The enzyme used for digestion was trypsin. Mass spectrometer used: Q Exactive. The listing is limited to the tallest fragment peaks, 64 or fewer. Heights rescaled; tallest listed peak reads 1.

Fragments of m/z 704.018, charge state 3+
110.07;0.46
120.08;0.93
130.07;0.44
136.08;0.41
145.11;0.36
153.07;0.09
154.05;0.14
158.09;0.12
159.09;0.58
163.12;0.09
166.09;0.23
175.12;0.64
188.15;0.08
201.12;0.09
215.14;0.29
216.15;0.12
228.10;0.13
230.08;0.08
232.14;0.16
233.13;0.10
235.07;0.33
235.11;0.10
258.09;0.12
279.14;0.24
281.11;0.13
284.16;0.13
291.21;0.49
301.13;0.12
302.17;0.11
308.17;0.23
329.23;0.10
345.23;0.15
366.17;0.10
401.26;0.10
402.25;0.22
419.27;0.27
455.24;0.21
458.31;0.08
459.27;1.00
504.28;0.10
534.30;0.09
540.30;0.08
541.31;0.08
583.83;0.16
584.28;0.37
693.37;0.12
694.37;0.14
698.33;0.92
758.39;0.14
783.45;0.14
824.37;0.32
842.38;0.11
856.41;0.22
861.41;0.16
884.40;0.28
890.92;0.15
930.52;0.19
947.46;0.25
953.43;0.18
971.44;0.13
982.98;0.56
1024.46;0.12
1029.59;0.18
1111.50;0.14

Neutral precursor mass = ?
2109.032 Da; that is (m/z − 1.00728) times 3.

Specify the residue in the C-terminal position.
Residue: phenylalanine (F).

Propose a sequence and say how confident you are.
[iTRAQ4plex]-SINPLGGFVHYGEVTNDF [0.99]

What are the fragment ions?
imm(H) (110.07), imm(F) (120.08), imm(Y) (136.08), intact tag (145.11), y1 (166.09), b1 (232.14), y2 (281.11), b2 (345.23), b3 (459.27), b10 2+ (583.83), b13 2+ (758.39), b7 (783.45), b8 (930.52)

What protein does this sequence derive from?
Large ribosomal subunit protein uL3 (Rpl3, P27659), residues 313 to 330; the same sequence is also encoded elsewhere (other genes: 1).